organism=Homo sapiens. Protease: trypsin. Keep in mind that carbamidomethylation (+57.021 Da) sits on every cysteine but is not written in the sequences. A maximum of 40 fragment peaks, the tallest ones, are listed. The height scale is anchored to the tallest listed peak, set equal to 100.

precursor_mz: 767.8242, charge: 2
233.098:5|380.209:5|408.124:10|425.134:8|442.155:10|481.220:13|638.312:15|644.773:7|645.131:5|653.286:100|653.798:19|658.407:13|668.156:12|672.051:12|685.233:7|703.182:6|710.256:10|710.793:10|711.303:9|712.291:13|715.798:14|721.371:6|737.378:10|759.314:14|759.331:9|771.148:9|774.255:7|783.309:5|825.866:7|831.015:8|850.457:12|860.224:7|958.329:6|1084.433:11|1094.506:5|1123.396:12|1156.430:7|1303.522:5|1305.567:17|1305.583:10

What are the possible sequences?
{"NDPDY(ph)IVMQFGR": 0.99}

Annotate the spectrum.
653.286 [y10^2], 1305.567 [y10], 638.312 [y5], 759.314 [prec-NH3^2], 850.457 [y7], 668.156 [b5-NH3], 710.793 [y11^2], 442.155 [b4], 737.378 [y6], 425.134 [b4-NH3], 1156.430 [b9], 644.773 [y10-NH3^2], 1303.522 [b10]

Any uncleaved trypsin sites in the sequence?
No site was missed.

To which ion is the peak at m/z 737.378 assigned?
m/z 737.378: y6, the last 6 residues (VMQFGR), charge 1+.